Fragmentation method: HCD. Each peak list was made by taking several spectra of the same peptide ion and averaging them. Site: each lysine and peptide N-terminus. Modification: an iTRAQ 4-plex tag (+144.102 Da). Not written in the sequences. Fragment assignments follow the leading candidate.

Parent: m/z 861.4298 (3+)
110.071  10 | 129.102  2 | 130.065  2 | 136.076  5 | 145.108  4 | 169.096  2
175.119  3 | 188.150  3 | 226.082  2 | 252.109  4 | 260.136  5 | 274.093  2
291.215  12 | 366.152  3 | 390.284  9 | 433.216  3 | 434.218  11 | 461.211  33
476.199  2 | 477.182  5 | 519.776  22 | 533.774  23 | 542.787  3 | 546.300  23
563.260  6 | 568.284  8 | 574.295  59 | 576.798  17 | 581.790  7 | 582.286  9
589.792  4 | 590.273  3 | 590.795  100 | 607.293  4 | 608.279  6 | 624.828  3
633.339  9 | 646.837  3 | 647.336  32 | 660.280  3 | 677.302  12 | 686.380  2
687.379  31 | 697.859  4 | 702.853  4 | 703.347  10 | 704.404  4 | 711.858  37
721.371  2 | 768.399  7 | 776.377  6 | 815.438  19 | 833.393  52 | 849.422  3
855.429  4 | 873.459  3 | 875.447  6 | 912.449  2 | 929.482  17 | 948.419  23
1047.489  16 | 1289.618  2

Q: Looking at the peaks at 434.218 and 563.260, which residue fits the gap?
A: Between the peaks lies a gap of 129.042, matching glutamate (E), for which the residue mass is 129.043.

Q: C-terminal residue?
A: Arginine [R].

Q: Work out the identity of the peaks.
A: y1 (175.119), y3 (434.218), y4 (563.260), y5 (677.302), y6 (776.377), y7 (833.393), y8 (948.419), y9 (1047.489), y11 (1289.618), b1 (260.136), b3 (461.211), b4 (574.295), b5 (687.379), b6 (815.438), b8 (929.482), b9²⁺ (533.774), b10²⁺ (590.795), b11²⁺ (647.336), b12²⁺ (711.858), b13²⁺ (768.399), b15²⁺ (875.447), y5-NH3 (660.280), b8-NH3 (912.449), b10-H2O²⁺ (581.790), b10-NH3²⁺ (582.286), b12-H2O²⁺ (702.853), b12-NH3²⁺ (703.347), a3 (433.216), a4 (546.300), precursor-H2O³⁺ (855.429), int(HN) (252.109), int(GGHN) (366.152), Imm-H (110.071), tag ion (145.108)

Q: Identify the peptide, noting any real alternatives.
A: DSNILQGGHNLEIVDGVNEMQR (99%)

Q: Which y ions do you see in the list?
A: y1, y3, y4, y5, y6, y7, y8, y9 and y11.